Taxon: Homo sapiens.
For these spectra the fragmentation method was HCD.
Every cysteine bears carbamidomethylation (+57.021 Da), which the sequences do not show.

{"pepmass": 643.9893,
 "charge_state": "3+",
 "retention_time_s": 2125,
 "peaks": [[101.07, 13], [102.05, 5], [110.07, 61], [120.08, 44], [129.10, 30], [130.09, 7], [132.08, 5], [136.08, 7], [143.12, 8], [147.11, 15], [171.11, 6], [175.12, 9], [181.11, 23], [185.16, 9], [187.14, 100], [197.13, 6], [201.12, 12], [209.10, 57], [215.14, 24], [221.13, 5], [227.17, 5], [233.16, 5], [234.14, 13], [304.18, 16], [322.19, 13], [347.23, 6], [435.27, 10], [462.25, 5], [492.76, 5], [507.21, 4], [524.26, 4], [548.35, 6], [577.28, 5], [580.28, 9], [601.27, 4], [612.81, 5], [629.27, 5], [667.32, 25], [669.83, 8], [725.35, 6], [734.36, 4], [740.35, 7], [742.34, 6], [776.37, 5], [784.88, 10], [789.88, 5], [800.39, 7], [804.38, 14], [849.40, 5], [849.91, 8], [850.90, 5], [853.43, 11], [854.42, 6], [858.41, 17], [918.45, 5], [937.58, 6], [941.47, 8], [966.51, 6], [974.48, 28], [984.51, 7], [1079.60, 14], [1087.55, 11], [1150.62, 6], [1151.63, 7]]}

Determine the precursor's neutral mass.
1928.946 Da, where the mass equals 3 times (m/z − 1.00728).

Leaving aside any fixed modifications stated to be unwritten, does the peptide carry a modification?
No reportable modification.

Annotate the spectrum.
175.12 -> y(1) +R, 580.28 -> y(5), 667.32 -> y(6) +S, 804.38 -> y(7) +H, 974.48 -> y(9) +GL, 1087.55 -> y(10) +L, 612.81 -> y(11)++ +H, 669.83 -> y(12)++ +N, 734.36 -> y(13)++ +E, 784.88 -> y(14)++ +T, 858.41 -> y(15)++ +F, 215.14 -> b(2) +TL, 725.35 -> y(13)-H2O++, 776.37 -> y(14)-NH3++, 849.40 -> y(15)-H2O++, 849.91 -> y(15)-NH3++, 197.13 -> b(2)-H2O, 187.14 -> a(2), 143.12 -> internal-LG-CO, 171.11 -> internal-LG, 102.05 -> immonium E, 110.07 -> immonium H, 120.08 -> immonium F

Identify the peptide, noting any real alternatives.
TLFTENHLGLHSGNFSR
Certainty: firm, 99%

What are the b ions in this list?
b2.